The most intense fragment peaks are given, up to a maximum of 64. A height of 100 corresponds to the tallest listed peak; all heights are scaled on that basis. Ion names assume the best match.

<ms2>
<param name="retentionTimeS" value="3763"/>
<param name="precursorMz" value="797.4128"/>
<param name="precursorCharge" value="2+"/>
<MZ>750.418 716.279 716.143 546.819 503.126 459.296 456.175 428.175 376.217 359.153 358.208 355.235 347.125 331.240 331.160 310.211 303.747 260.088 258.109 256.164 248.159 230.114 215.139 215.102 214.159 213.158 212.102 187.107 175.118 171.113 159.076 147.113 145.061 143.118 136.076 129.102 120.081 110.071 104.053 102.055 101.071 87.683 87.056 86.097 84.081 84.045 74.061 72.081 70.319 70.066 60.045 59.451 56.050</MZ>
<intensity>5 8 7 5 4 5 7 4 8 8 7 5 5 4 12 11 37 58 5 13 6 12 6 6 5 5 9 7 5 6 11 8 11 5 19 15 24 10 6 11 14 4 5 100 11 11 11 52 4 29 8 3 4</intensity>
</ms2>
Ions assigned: 147.113 (y1 +K), 248.159 (y2 +T), 376.217 (y3 +Q), 750.418 (y6 +NFI), 145.061 (b2 +SG), 260.088 (b3 +D), 359.153 (b4 +V), 129.102 (y1-H2O), 358.208 (y3-H2O), 456.175 (b5-H2O), 60.045 (a1), 331.160 (a4), 159.076 (internal AS), 187.107 (internal DV-CO), 212.102 (internal QT-H2O), 213.158 (internal LV), 215.102 (internal DV), 230.114 (internal QT), 72.081 (V immonium), 74.061 (T immonium), 84.045 (Q-NH3 immonium), 84.081 (K-NH3 immonium), 86.097 (L/I immonium), 87.056 (N immonium), 101.071 (Q immonium), 120.081 (F immonium)
Putative IDs: {"SGDVDASLVNFIQTK": 0.99}
Elemental formula: C69H112N18O25
Monoisotopic mass: 1592.8046 Da
Precursor error: +4.0 ppm
Matched intensity: 65%
Precursor neutral mass: 1592.811 Da

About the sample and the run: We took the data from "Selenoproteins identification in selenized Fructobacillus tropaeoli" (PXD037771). Organism: Fructobacillus tropaeoli. Experimental condition: strain: CRL 2034; material: cell-free extract; medium: MRSf; time: 24 h growth; extract: size-exclusion chromatography selenium peak fraction, trypsin digest. Proteins were cut into peptides with trypsin. Mass spectrometer: Q Exactive HF. Fragmentation method: HCD.